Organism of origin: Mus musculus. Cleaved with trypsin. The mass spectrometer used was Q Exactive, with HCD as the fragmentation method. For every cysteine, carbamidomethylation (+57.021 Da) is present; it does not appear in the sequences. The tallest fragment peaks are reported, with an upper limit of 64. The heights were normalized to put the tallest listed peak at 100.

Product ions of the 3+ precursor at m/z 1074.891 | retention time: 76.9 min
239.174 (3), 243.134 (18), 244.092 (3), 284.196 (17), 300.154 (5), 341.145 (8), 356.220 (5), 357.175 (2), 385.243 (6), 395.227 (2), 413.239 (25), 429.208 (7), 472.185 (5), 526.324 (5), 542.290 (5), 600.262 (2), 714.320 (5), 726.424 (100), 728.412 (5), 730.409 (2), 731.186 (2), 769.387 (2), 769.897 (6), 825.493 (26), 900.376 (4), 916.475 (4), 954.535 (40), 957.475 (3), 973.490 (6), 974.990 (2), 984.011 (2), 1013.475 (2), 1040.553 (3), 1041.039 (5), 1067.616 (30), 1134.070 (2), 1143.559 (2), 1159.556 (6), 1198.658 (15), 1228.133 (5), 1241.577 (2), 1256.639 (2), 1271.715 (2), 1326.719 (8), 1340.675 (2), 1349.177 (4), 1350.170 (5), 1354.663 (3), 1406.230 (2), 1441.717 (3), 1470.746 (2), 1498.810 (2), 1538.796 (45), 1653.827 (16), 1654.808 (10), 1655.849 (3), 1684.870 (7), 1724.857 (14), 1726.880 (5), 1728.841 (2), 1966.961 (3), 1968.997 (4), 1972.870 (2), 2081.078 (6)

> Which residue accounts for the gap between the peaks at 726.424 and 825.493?
The two peaks differ by 99.069; this matches valine (V), residue mass 99.068.

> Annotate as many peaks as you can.
726.42 (y6), 825.49 (y7 +V), 954.54 (y8 +E), 1067.62 (y9 +I), 1198.66 (y10 +M), 1326.72 (y11 +Q), 1538.80 (y13 +PD), 769.90 (y13++), 1653.83 (y14 +D), 1724.86 (y15 +A), 984.01 (y16++ +K(gg)), 1040.55 (y17++ +L), 1349.18 (y23++), 284.20 (b3 +GIL), 413.24 (b4 +E), 526.32 (b5 +I), 1498.81 (b13), 1684.87 (b15 +AD), 1354.66 (b24++), 974.99 (y16-H2O++), 1340.68 (y23-NH3++), 395.23 (b4-H2O), 385.24 (a4), 243.13 (LE internal), 244.09 (NE internal), 341.15 (PDQ internal), 356.22 (ILE internal), 357.18 (EIN internal), 429.21 (K(gg)AD internal), 472.19 (PDQM internal), 542.29 (LK(gg)AD internal)

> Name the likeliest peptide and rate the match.
* GILEINETSSVLK(gg)ADPDQMIEVPNNIIR (confident, 99%)

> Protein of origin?
Myeloid cell nuclear differentiation antigen-like protein (Mndal, D0QMC3), residues 379 to 406.